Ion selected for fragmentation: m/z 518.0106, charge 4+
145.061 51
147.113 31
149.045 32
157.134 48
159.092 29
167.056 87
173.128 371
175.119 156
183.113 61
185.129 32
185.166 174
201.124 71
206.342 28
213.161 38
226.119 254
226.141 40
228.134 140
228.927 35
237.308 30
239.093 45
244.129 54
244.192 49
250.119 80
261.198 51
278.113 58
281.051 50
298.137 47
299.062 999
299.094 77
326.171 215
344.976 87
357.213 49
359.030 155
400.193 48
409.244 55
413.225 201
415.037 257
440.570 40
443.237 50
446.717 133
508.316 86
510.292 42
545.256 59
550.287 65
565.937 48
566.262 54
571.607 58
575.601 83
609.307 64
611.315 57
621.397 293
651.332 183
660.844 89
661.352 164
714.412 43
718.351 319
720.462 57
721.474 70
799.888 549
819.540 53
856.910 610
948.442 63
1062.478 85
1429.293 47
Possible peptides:
* [Carbamyl]-TVINYDVARDIDTHTHR, almost certain, 99%
Modifications: carbamylation on the N-terminus | Monoisotopic mass: 2068.0086 Da | Matched intensity: 38% | Bonds covered: 11 of 16 | Source protein: ATP-dependent RNA helicase DDX42 (DDX42, Q86XP3) | Position in protein: 569-585 | Organism: Homo sapiens | Precursor neutral mass: 2068.013 Da
Peak annotations: [(175.119, "y1"), (413.225, "y3"), (550.287, "y4"), (651.332, "y5"), (326.171, "y5^2"), (611.315, "y10^2"), (660.844, "y11^2"), (718.351, "y12^2"), (799.888, "y13^2"), (856.910, "y14^2"), (571.607, "y14^3"), (609.307, "y15^3"), (145.061, "b1"), (244.129, "b2"), (357.213, "b3"), (226.119, "b2-18")]

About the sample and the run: The sample was taken from Homo sapiens. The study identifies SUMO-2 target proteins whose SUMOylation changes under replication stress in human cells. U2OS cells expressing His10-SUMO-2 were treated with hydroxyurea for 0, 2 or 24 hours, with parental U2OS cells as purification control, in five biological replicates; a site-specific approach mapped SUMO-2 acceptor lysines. Experimental condition: strain: U2OS; extract: His10-SUMO-2 conjugate purification (denaturing). Peptides were produced with trypsin as the protease. Peptides were fragmented with HCD.